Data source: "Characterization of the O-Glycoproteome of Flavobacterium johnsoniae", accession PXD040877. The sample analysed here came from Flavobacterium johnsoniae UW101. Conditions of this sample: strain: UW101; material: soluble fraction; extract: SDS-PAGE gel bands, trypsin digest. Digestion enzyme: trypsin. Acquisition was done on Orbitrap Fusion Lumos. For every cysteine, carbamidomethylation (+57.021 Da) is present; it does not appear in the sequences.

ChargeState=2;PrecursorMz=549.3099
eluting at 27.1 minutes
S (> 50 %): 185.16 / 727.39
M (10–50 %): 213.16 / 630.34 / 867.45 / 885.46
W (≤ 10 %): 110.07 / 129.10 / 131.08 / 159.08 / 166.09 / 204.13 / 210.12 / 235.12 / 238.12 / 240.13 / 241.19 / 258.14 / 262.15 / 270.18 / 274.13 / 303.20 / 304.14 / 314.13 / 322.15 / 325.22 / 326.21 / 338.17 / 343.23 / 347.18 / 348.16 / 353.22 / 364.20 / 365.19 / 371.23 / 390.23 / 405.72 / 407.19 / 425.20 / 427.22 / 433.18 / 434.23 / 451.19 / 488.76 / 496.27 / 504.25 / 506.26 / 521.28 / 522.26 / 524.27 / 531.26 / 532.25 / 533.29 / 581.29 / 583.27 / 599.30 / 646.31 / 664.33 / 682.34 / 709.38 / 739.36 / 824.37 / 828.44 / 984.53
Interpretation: LVGTPPE(+14.02)SVGK (90%)
Modifications: methylation on E7
Elemental formula: C49H84N12O16
Error: -6.9 ppm
Intensity explained: 77%
Protein: Dipeptidyl-peptidase (Fjoh_0416, A5FMW8)
Residues: 194-204
Fragment matches: y2 (204.13); y3 (303.20); y4 (390.23); y5 (533.29); y6 (630.34); y7 (727.39); y7 2+ (364.20); y8 (828.44); y9 (885.46); y10 (984.53); b2 (213.16); b3 (270.18); b4 (371.23); y1-H2O (129.10); y5-H2O 2+ (258.14); y7-H2O (709.38); y8-H2O 2+ (405.72); y9-H2O (867.45); y9-H2O 2+ (434.23); b4-H2O (353.22); a2 (185.16); a4 (343.23); int. GT-CO (131.08); int. GT (159.08); int. PPE(+14.02) (338.17); int. PPE(+14.02)S (425.20); int. PE(+14.02)SV (427.22); int. PPE(+14.02)SV (524.27); int. PPE(+14.02)SVG (581.29)